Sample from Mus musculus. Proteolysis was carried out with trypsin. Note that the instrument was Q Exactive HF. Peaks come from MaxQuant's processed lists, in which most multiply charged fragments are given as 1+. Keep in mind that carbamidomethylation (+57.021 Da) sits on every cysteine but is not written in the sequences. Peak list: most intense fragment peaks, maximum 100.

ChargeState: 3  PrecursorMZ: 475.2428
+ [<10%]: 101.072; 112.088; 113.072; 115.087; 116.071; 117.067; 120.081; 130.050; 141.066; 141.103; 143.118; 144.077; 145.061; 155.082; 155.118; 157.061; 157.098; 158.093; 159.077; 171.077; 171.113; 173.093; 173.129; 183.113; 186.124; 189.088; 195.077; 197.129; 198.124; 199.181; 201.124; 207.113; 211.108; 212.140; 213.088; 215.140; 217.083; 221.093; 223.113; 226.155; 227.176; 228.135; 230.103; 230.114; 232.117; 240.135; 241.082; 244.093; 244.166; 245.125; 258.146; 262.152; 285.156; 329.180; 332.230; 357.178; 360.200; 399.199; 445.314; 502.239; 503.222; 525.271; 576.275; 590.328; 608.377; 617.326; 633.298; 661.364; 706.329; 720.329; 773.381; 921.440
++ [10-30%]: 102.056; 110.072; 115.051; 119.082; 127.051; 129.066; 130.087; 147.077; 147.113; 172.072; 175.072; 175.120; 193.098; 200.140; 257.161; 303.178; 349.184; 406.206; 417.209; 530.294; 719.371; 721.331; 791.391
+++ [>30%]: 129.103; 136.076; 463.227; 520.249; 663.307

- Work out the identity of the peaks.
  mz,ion
175.120,y(1)
262.152,y(2)
349.184,y(3)
406.206,y(4)
463.227,y(5)
232.117,y(5)++
520.249,y(6)
921.440,y(11)
525.271,y(12)++
175.072,b(2)
791.391,b(9)
158.093,y(1)-NH3
245.125,y(2)-NH3
223.113,y(5)-H2O++
502.239,y(6)-H2O
503.222,y(6)-NH3
157.061,b(2)-H2O
244.093,b(3)-H2O
357.178,b(4)-H2O
773.381,b(9)-H2O
147.077,a(2)
172.072,internal GGG
228.135,internal GLG
240.135,internal SGL-H2O
258.146,internal SGL
285.156,internal GLGG
112.088,immonium R-NH3

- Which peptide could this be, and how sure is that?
  SSSIKGSSGLGGGSSR, 99%